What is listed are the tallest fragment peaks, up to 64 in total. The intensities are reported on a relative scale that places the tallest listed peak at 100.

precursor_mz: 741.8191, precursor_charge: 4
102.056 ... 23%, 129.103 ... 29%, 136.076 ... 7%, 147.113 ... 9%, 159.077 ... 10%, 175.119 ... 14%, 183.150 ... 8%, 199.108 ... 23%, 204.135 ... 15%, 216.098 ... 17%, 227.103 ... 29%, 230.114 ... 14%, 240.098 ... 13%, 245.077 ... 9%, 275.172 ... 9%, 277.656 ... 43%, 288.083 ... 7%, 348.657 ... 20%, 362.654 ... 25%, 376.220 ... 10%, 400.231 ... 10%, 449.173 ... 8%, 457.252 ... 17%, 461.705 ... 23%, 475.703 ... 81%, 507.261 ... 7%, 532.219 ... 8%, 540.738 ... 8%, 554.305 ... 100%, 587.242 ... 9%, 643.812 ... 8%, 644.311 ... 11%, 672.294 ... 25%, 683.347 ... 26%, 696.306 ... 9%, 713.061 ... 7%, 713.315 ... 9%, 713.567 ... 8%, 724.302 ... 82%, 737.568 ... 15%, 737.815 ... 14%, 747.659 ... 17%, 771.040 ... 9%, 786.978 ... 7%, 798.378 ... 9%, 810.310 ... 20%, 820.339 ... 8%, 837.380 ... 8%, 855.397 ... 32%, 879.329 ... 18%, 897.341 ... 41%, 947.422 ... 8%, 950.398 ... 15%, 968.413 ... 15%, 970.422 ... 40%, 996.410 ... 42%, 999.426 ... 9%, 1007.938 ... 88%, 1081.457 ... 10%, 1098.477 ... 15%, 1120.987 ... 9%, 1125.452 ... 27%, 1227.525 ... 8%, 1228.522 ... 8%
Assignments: 102.056 = E immonium; 129.103 = y1-H2O; 147.113 = y1; 204.135 = y2; 230.114 = int(TAG); 275.172 = y3; 362.654 = b6²⁺; 376.220 = y4; 475.703 = b8²⁺; 507.261 = y5; 587.242 = b5; 643.812 = y11²⁺; 644.311 = y11²⁺ M+1; 672.294 = y17³⁺; 696.306 = a6; 713.061 = y24⁴⁺; 713.315 = y24⁴⁺ M+1; 713.567 = y24⁴⁺ M+2; 724.302 = b6; 737.568 = precursor-NH3⁴⁺; 737.815 = precursor-NH3⁴⁺ M+1; 747.659 = y19³⁺; 786.978 = b19³⁺; 837.380 = y14²⁺; 855.397 = y8-NH3; 950.398 = b8; 999.426 = y17-NH3²⁺; 1007.938 = y17²⁺; 1120.987 = y19²⁺
Assignment: DREEGHPEPEDEEEEREHEVMTAGK
Certainty: 90%
Next best: none in contention
Formula: C119H182N36O51S; Calculated mass: 2963.2475 Da; Share of listed intensity explained: 47%; Protein: Probable E3 ubiquitin-protein ligase HERC1 (HERC1, Q15751); Residues: 1360-1384; Measured neutral mass: 2963.247 Da; Residues whose order the peaks leave open: R2-G5, P7-E8, P9-D11, E15-E19

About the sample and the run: Sample source (organism): Homo sapiens. Experimental condition: material: bladder tissue; method: LC-MS/MS, Q Exactive HF. Digestion was done with trypsin. The data were collected using HCD fragmentation.